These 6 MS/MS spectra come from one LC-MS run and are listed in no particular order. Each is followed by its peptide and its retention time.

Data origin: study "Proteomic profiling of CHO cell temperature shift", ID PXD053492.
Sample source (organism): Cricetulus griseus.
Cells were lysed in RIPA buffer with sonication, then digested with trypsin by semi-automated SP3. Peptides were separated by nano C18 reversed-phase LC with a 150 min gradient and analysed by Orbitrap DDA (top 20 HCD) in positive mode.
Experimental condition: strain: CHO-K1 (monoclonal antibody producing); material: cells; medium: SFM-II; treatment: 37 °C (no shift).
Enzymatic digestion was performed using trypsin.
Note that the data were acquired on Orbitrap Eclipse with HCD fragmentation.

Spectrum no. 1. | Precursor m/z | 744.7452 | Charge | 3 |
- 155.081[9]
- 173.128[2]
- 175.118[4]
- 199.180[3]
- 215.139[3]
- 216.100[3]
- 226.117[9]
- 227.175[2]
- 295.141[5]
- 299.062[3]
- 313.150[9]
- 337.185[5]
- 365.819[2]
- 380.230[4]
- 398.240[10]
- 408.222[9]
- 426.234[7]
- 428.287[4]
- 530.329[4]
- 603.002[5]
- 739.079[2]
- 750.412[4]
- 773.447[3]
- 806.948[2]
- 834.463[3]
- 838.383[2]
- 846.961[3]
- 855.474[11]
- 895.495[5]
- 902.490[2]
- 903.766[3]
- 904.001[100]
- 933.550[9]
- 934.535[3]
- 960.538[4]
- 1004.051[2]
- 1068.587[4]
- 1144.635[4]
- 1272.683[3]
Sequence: PGASLPPLNLQELEKDLIER
Match confidence: very strong, 99%
Ions assigned:
175.118 → y1
530.329 → y4
773.447 → y6
902.490 → y7
1144.635 → y9
1272.683 → y10
750.412 → y12 2+
806.948 → y13 2+
855.474 → y14 2+
904.001 → y15 2+
1004.051 → y17 2+
155.081 → b2
226.117 → b3
313.150 → b4
426.234 → b5
960.538 → b10
846.961 → y14-NH3 2+
895.495 → y15-NH3 2+
295.141 → b4-H2O
408.222 → b5-H2O
398.240 → a5
739.079 → precursor-NH3 3+
199.180 → internal LI-CO
227.175 → internal LI
tR = 123.0 min

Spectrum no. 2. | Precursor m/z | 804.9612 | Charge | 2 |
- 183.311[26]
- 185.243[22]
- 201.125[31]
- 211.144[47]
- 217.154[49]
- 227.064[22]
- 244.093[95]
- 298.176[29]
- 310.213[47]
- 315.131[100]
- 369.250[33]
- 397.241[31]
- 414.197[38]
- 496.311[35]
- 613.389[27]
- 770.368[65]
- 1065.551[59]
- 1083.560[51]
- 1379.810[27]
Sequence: DQAVENILLSPLVVV
Match confidence: very strong, 99%
Ions assigned:
217.154 → y2
613.389 → y6
244.093 → b2
315.131 → b3
414.197 → b4
770.368 → b7
1083.560 → b10
227.064 → b2-NH3
1065.551 → b10-H2O
201.125 → internal LS
211.144 → internal PL
298.176 → internal LSP
310.213 → internal PLV
397.241 → internal SPLV
tR = 146.1 min

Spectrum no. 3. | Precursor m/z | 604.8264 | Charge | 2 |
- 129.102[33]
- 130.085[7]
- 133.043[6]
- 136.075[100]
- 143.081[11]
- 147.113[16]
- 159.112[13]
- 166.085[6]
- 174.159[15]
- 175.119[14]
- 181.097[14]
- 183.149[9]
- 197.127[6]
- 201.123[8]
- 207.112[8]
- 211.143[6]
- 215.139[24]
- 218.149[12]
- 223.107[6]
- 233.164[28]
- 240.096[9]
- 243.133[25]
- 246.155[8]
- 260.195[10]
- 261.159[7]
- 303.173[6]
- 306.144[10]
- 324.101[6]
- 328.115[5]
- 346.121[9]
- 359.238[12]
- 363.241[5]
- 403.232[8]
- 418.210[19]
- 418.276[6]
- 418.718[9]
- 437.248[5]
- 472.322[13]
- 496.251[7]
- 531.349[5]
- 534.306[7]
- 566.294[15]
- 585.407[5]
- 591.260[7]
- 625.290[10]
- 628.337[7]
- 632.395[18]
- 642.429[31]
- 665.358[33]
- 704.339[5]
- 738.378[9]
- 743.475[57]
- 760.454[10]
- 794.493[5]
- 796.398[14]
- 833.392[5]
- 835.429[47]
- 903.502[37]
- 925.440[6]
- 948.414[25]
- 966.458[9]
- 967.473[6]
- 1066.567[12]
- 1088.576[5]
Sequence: AAYC[Carbamidomethyl]TGLLLAR
Match confidence: very strong, 99%
Ions assigned:
175.119 → y1
246.155 → y2
359.238 → y3
472.322 → y4
585.407 → y5
642.429 → y6
743.475 → y7
903.502 → y8
1066.567 → y9
143.081 → b2
306.144 → b3
363.241 → y7-H2O 2+
133.043 → C(cam) immonium
136.075 → Y immonium
tR = 76.4 min

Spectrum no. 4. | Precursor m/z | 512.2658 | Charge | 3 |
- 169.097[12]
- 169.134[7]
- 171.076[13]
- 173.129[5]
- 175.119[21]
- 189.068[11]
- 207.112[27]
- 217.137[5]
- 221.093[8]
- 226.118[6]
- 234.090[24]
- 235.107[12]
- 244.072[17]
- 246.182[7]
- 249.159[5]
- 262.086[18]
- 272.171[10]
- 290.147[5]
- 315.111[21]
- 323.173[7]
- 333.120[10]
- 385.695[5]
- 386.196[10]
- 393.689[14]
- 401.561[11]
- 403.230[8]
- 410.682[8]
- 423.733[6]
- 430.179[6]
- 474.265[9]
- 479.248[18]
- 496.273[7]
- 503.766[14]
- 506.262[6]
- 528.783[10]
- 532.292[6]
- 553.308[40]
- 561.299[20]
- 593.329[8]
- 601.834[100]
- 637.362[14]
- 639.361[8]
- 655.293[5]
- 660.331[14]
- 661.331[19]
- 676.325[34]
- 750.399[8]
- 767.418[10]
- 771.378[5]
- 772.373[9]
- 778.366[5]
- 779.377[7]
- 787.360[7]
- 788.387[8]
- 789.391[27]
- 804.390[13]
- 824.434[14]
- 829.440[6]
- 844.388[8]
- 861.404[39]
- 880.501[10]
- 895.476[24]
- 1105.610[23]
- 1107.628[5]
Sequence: C[Carbamidomethyl]TAPPQLQQHQVK
Match confidence: very strong, 99%
Ions assigned:
246.182 → y2
639.361 → y5
767.418 → y6
880.501 → y7
1105.610 → y9
553.308 → y9 2+
601.834 → y10 2+
401.561 → y10 3+
637.362 → y11 2+
262.086 → b2
333.120 → b3
430.179 → b4
655.293 → b6
750.399 → y6-NH3
496.273 → y8-NH3 2+
593.329 → y10-NH3 2+
244.072 → b2-H2O
315.111 → b3-H2O
234.090 → a2
506.262 → precursor-H2O 3+
323.173 → internal PPQ
tR = 32.9 min

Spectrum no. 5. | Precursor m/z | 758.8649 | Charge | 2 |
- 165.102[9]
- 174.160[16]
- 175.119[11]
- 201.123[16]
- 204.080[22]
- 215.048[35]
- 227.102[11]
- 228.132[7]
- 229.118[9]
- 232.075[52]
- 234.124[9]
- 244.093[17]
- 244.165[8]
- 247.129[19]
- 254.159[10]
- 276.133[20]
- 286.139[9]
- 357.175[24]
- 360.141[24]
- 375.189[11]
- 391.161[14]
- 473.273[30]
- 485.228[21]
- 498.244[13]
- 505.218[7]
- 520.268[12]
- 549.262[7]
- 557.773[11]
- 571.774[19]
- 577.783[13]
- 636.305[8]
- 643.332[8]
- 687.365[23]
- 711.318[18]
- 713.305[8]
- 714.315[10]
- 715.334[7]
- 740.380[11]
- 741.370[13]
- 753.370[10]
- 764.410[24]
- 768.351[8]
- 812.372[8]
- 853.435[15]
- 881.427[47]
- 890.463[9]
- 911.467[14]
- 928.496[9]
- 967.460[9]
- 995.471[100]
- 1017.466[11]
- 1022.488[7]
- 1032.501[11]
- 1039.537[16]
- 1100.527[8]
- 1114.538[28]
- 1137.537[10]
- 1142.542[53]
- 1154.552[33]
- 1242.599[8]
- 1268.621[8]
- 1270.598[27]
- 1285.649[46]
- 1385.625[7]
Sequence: AC[Carbamidomethyl]PRPEGLNFQDL
Match confidence: very strong, 99%
Ions assigned:
247.129 → y2
375.189 → y3
636.305 → y5
1032.501 → y9
1285.649 → y11
643.332 → y11 2+
232.075 → b2
485.228 → b4
711.318 → b6
768.351 → b7
881.427 → b8
995.471 → b9
498.244 → b9 2+
1142.542 → b10
571.774 → b10 2+
1270.598 → b11
1385.625 → b12
229.118 → y2-H2O
357.175 → y3-H2O
1268.621 → y11-NH3
204.080 → a2
853.435 → a8
1114.538 → a10
1242.599 → a11
227.102 → internal PE
228.132 → internal LN
244.093 → internal QD
254.159 → internal PR
276.133 → internal FQ
391.161 → internal FQD
tR = 84.3 min

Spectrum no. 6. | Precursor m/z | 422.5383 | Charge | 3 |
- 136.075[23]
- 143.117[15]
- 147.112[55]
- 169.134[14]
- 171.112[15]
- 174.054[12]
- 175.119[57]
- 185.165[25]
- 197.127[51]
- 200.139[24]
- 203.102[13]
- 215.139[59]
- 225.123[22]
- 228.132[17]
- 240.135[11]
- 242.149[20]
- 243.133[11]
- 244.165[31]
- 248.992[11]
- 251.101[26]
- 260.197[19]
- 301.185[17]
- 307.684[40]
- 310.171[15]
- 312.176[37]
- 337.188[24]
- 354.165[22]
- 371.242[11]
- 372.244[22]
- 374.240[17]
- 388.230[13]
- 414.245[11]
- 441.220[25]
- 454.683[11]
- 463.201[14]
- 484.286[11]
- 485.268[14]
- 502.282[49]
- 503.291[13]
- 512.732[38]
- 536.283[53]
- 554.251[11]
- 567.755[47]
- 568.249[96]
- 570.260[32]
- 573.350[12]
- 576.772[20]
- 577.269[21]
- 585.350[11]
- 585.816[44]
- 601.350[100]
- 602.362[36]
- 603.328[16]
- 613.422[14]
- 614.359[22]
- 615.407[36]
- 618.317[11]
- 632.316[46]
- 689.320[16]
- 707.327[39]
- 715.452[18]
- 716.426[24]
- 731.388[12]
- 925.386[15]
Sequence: IQVW[Dioxidation]HEEHR
Match confidence: strong, 90%
Ions assigned:
175.119 → y1
312.176 → y2
441.220 → y3
570.260 → y4
707.327 → y5
354.165 → y5 2+
925.386 → y6
463.201 → y6 2+
512.732 → y7 2+
576.772 → y8 2+
242.149 → b2
689.320 → y5-H2O
454.683 → y6-NH3 2+
567.755 → y8-H2O 2+
568.249 → y8-NH3 2+
225.123 → b2-NH3
577.269 → y8 2+ iso1
tR = 29.2 min